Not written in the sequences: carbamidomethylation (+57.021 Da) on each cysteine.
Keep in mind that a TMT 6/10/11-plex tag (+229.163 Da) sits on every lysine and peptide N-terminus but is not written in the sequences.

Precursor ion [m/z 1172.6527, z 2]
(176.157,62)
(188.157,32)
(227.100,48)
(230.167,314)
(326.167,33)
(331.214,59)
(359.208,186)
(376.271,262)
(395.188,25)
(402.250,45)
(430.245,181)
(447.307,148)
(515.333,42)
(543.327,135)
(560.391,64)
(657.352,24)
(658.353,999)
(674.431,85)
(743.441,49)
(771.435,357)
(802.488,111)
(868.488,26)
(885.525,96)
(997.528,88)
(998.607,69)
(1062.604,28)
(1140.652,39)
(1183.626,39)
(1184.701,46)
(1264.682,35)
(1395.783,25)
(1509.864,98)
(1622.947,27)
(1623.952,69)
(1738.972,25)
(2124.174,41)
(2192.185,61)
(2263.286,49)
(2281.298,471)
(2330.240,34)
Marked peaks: 658.353 is b4+; 771.435 is b5+; 230.167 is tag ion; 376.271 is y1+; 359.208 is b1+; 430.245 is b2+; 447.307 is y2+; 543.327 is b3+; 802.488 is y6+; 1509.864 is y13-CH4SO+; 885.525 is y7-CH4SO+; 997.528 is b7+; 674.431 is y4+; 998.607 is y8-CH4SO+; 560.391 is y3+; 331.214 is a1+; 743.441 is a5+; 227.100 is int. PE; 1184.701 is y10-CH4SO+; 402.250 is a2+; 515.333 is a3+; 1183.626 is b9+; 1140.652 is p-CH4SO++; 1264.682 is b10-H2O+; 326.167 is int. DLP; 1062.604 is y8+; 1622.947 is y14-CH4SO+; 868.488 is b6+; 1395.783 is b11+
ID: EALDLPEVSVLM[Oxidation]GANLAK
How sure: very strong
Modifications: oxidation on M12
Formula: C98[13C]8H180N22[15N]2O32S
Error: -9.2 ppm
Backbone bonds with an ion: 15 of 17
Precursor neutral mass: 2343.291 Da
Stretches of unproven order: V8-S9, G13-A14

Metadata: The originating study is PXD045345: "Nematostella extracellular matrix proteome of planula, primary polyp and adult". The sample was prepared from Nematostella vectensis. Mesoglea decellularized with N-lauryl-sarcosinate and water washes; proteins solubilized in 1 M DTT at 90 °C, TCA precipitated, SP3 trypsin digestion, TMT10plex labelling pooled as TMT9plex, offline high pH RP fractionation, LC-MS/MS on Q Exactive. Sample details: material: decellularized mesoglea (extracellular matrix). Peptides were generated by digestion with trypsin. Mass spectrometer used: Q Exactive.